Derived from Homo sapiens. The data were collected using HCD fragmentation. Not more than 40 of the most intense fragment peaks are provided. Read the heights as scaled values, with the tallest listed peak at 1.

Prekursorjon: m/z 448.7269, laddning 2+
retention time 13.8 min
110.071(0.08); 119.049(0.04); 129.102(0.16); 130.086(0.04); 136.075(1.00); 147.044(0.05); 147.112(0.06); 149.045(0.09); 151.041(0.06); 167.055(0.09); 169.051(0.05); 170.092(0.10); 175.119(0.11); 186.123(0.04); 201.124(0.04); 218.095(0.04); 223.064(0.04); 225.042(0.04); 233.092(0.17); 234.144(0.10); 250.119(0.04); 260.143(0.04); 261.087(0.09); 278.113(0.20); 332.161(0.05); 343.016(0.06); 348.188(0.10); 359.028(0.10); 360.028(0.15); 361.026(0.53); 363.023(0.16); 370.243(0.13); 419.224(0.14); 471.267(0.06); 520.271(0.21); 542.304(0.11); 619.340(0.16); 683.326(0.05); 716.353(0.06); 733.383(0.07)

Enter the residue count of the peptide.
8 residues long.

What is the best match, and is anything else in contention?
YNVTANSK
Assignment confidence: 0.99

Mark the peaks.
  147.112 y1
  234.144 y2
  348.188 y3
  419.224 y4
  520.271 y5
  619.340 y6
  733.383 y7
  278.113 b2
  129.102 y1-18
  130.086 y1-17
  716.353 y7-17
  261.087 b2-17
  250.119 a2
  201.124 int VT
  136.075 imm. Y

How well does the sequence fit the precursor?
The theoretical value, m/z 448.7272, yields a relative error of -0.8 ppm.

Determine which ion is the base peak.
m/z: 136.075 | Ion: imm. Y | Description: the immonium ion of tyrosine

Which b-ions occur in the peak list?
b2.